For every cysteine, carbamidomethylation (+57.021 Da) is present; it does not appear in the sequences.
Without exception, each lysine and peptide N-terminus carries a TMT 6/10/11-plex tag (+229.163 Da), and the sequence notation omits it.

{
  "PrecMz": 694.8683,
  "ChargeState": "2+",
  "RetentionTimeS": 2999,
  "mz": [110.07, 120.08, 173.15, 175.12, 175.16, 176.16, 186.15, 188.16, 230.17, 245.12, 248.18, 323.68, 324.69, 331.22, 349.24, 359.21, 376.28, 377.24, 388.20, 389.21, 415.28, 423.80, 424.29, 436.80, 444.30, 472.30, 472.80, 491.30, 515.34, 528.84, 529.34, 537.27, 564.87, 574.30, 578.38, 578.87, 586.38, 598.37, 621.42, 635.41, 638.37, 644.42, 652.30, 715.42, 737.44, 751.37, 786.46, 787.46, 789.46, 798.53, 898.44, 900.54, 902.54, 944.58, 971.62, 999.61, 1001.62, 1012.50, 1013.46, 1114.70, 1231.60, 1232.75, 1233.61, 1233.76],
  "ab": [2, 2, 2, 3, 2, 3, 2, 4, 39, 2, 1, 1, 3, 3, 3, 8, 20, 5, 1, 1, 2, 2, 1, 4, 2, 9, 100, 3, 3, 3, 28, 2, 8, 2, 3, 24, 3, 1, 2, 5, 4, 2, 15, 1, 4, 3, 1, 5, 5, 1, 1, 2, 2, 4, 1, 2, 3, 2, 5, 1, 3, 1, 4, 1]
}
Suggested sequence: FCDVFDK
Confidence: 99%
Not ruled out: none found
Modified residues: only the fixed ones | Elemental formula: C58[13C]8H99N11[15N]2O17S | Matched intensity: 28% | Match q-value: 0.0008 | Stretches of unproven order: none
Ion assignments:
120.08  F immonium
230.17  whole tag
349.24  a1
376.28  y1
377.24  b1
491.30  y2
537.27  b2
638.37  y3
652.30  b3
737.44  y4
751.37  b4
898.44  b5
1012.50  y6
1013.46  b6

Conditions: This sample is of Mus musculus origin. Sample details: strain: C57BL/6 background; material: tibialis anterior muscle; health: mixed: healthy and Duchenne muscular dystrophy models; multiplexed genotypes: wild type, mdx, mdx52 (3 mice each); fraction: IEF fraction 33. Digested with trypsin. MS2 spectra: HCD, acquired on Q Exactive.